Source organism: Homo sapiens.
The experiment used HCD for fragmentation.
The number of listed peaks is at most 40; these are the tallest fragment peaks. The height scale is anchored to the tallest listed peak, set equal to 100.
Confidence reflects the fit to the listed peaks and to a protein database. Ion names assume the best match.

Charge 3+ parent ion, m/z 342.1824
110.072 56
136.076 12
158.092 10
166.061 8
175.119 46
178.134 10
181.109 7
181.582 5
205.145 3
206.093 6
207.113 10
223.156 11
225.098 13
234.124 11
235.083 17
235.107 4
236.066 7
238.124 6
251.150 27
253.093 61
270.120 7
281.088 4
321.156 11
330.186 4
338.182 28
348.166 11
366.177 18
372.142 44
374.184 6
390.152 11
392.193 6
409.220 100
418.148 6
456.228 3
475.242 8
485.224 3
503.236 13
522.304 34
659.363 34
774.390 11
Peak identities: y1 175.119; y2 338.182; y3 409.220; y4 522.304; y5 659.363; y5++ 330.186; y6 774.390; y7++ 456.228; b2 251.150; b3 366.177; b4 503.236; y1-NH3 158.092; y2-NH3 321.156; y3-NH3 392.193; b3-H2O 348.166; b4-H2O 485.224; a2 223.156; a4 475.242; internal-AY-CO 207.113; internal-HD-CO 225.098; internal-AY 235.107; internal-HD 253.093; internal-HDH 390.152; Imm-H 110.072; Imm-Y 136.076
Leading candidate: LHDHIAYR (confidence 0.99)
Formula: C46H69N15O12
Calculated monoisotopic mass: 1023.5250 Da
Precursor error: +0.3 ppm
Matched intensity: 79%
Backbone bonds with an ion: 7 of 7
Protein: Dual specificity tyrosine-phosphorylation-regulated kinase 4 (DYRK4, Q9NR20)
Order taken from the database: none